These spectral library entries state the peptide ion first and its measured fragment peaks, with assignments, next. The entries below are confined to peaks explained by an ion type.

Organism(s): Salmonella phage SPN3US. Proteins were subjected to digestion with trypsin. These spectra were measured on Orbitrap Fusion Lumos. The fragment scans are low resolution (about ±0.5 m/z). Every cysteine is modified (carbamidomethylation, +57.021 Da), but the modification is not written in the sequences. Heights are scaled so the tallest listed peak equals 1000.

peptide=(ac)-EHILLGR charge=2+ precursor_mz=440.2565
109.98; 160 "immonium H"
144.00; 45 "a1"
158.04; 58 "y1-NH3"
172.05; 29 "b1"
175.10; 117 "y1"
215.11; 71 "y2-NH3"
232.08; 97 "y2"
281.09; 51 "a2"
291.08; 441 "b2-H2O"
309.16; 122 "b2"
327.21; 20 "y3-H2O"
328.13; 85 "y3-NH3"
345.21; 189 "y3"
354.72; 191 "y6^2"
404.18; 56 "b3-H2O"
422.14; 108 "b3"
431.18; 66 "prec-H2O^2"
458.23; 769 "y4"
459.24; 35 "y4 isotope"
554.24; 24 "y5-NH3"
571.32; 1000 "y5"
572.31; 70 "y5 isotope"
708.38; 41 "y6"
ID confidence: 85%